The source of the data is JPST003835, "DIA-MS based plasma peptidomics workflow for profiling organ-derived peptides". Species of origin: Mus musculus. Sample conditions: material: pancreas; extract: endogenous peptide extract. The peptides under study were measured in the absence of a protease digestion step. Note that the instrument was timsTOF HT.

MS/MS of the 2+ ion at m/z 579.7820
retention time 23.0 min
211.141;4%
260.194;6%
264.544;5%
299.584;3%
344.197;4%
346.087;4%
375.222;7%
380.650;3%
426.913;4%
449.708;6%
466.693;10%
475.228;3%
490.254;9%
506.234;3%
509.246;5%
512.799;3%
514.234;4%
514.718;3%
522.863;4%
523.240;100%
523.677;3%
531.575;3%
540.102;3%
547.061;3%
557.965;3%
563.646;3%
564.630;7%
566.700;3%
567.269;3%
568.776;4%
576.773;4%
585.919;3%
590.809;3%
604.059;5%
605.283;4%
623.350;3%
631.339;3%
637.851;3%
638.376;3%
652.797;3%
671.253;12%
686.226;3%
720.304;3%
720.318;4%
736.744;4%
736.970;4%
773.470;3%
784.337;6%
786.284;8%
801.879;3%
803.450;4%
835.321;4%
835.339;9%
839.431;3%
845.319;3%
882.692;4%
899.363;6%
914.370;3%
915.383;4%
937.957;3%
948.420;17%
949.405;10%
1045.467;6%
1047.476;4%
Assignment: LPLDDDDDKI
Reliability: 99%
Formula: C49H79N11O21
Error: +3.7 ppm
Share of listed intensity explained: 52%
Backbone bonds with an ion: 9 of 9
Source protein: trypsin (Prss3b, Q9CPN9)
Residues whose order the peaks leave open: none
What each peak is: [(211.141, "b2+"), (260.194, "y2+"), (346.087, "internal DDD"), (375.222, "y3+"), (490.254, "y4+"), (514.234, "b9++"), (514.718, "y9-NH3++"), (523.240, "y9++"), (605.283, "y5+"), (671.253, "internal PLDDDD"), (720.304, "y6+"), (784.337, "b7+"), (835.339, "y7+"), (899.363, "b8+"), (948.420, "y8+"), (1045.467, "y9+")]